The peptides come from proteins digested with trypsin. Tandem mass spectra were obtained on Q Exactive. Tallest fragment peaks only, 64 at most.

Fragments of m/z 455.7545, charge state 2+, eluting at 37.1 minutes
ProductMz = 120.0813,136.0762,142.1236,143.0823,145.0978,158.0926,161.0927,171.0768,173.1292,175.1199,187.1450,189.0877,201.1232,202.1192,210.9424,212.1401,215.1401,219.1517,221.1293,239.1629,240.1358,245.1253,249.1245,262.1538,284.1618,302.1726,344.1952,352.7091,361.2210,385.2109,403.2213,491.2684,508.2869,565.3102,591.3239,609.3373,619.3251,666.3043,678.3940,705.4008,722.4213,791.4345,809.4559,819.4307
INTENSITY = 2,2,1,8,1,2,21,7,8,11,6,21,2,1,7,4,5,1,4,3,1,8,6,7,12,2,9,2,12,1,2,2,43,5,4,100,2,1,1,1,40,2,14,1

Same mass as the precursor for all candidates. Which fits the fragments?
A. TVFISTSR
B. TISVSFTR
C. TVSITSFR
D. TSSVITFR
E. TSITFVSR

E

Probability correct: 99%
Annotated peaks: y1 +R 175.12, y2 +S 262.15, y3 +V 361.22, y4 +F 508.29, y5 +T 609.34, y6 +I 722.42, y7 +S 809.46, b2 +TS 189.09, b3 +I 302.17, b4 +T 403.22, y1-NH3 158.09, y2-NH3 245.13, y3-NH3 344.20, y4-NH3 491.27, y5-H2O 591.32, y6-NH3 705.40, y6-H2O++ 352.71, b2-H2O 171.08, b3-H2O 284.16, b4-H2O 385.21, a2 161.09, internal SI-CO 173.13, internal IT-CO 187.15, internal SI 201.12, internal IT 215.14, internal TF-CO 221.13, internal TF 249.12, immonium F 120.08